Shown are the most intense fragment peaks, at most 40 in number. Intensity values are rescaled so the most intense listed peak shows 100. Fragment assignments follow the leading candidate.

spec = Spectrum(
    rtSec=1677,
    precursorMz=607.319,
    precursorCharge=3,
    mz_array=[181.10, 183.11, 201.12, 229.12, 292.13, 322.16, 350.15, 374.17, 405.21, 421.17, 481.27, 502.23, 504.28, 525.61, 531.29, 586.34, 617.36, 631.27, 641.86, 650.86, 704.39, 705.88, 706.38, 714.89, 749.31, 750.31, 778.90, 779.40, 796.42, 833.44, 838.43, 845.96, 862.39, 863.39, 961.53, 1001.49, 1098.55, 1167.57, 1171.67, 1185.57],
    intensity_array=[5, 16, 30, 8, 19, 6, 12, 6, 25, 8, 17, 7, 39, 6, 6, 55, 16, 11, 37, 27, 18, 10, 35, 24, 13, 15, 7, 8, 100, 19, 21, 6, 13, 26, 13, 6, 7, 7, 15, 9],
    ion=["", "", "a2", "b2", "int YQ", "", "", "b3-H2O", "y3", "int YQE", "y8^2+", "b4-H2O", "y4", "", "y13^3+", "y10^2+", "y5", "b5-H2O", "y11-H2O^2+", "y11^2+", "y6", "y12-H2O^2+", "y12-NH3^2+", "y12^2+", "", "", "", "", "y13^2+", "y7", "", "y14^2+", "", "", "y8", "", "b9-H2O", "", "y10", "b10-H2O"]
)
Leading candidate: EVYQEPIKESLVTER (confidence 0.99)
Modified residues: none | Formula: C80H130N20O28 | Calculated mass: 1818.9363 Da | Backbone bonds with an ion: 11 of 14 | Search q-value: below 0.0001 | From protein: Putative oxidoreductase (FEAC_05060, A0A0D8FWX2) | Protein positions: 109-123 | Taxon: Ferrimicrobium acidiphilum | Neutral mass: 1818.935 Da

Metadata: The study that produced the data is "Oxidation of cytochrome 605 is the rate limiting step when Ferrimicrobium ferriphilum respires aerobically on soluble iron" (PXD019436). Source species: Ferrimicrobium acidiphilum DSM 19497. Sample details: strain: DSM 19497; material: cells. Digest: trypsin. For these measurements the instrument was Orbitrap Fusion and fragmentation was done by HCD.